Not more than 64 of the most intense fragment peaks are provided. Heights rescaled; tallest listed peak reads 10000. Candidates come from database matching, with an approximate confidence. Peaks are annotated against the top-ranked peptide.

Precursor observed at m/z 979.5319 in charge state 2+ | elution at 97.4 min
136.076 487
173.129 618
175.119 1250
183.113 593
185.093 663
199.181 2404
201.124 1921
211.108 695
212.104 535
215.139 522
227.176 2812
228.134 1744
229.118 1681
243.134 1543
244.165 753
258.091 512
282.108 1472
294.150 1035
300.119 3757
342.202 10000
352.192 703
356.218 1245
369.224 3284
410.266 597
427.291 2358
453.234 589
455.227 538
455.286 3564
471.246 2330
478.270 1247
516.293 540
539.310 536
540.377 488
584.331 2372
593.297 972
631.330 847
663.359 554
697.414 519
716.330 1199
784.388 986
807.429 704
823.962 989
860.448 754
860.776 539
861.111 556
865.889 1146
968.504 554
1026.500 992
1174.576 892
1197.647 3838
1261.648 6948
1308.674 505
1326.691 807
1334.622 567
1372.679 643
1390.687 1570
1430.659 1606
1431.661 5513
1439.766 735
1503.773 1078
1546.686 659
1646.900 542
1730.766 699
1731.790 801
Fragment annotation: 294.150 [y2 +M(ox)K]; 478.270 [y4 +AL]; 593.297 [y5 +D]; 807.429 [y7 +TL]; 1261.648 [y11]; 631.330 [y11 2+]; 1390.687 [y12 +E]; 1503.773 [y13 +L]; 227.176 [b2 +LL]; 342.202 [b3 +D]; 455.286 [b4 +I]; 697.414 [b6 +LE]; 1197.647 [y11-CH4SO]; 1326.691 [y12-CH4SO]; 1372.679 [y12-H2O]; 1646.900 [b15-H2O]; 199.181 [a2]; 427.291 [a4]; 356.218 [internal ILE]; 455.227 [internal PTQQ]; 471.246 [internal DILE]
Proposed peptide: LLDILEPTQQTLDALM(ox)K [secure, 99%]
Formula: C86H148N20O29S
Error: +2.6 ppm
Matched intensity: 49%
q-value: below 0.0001
From protein: Small ribosomal subunit protein uS10 (rpsJ, Q1D775)
Location: 73-89
Neutral mass: 1957.049 Da
Residues whose order the peaks leave open: P7-Q10, T11-L12, A14-L15, M16-K17

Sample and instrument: Sample species: Myxococcus xanthus DK 1622. The sample: strain: DK1622 derivative. Proteins were digested with trypsin. Run on Q Exactive.